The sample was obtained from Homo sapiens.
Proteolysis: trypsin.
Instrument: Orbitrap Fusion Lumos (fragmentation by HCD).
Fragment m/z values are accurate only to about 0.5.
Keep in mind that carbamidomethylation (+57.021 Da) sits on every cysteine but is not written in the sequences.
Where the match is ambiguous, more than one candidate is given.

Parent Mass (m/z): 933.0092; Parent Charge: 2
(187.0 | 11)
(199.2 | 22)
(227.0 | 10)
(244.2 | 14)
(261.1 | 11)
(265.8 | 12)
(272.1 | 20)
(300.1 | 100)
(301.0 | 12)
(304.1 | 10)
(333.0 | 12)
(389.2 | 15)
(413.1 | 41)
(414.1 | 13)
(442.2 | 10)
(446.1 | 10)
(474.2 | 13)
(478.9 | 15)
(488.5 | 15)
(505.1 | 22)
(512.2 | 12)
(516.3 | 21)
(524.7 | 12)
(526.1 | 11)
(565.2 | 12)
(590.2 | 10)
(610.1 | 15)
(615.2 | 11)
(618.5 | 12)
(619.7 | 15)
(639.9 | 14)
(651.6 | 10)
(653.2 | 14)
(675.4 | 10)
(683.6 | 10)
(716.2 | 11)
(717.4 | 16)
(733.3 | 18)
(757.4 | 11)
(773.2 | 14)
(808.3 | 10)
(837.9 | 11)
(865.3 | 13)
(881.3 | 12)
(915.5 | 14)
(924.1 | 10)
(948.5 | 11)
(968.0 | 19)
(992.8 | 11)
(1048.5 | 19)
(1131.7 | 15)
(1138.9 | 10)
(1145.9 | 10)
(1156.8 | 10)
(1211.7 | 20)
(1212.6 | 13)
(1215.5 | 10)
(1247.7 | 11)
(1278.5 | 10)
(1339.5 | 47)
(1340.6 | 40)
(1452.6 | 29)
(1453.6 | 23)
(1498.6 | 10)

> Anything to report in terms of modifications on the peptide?
Negative.

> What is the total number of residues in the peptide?
Its length is 17 residues.

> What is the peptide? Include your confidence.
DAILIGAYTTLLDTAWK - high, 98%

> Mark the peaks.
333.0 (y2), 505.1 (y4), 733.3 (y6), 474.2 (y8(2+)), 1048.5 (y9), 524.7 (y9(2+)), 1211.7 (y10), 1339.5 (y12), 1452.6 (y13), 187.0 (b2), 300.1 (b3), 413.1 (b4), 565.2 (b6-H2O), 272.1 (a3), 924.1 (prec-H2O(2+)), 414.1 (b4 M+1), 1212.6 (y10 M+1), 1340.6 (y12 M+1), 1453.6 (y13 M+1)

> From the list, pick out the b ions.
b2, b3 and b4.

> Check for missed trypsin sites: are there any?
None were missed.

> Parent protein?
Glycogen debranching enzyme (AGL, P35573), residues 1008 to 1024.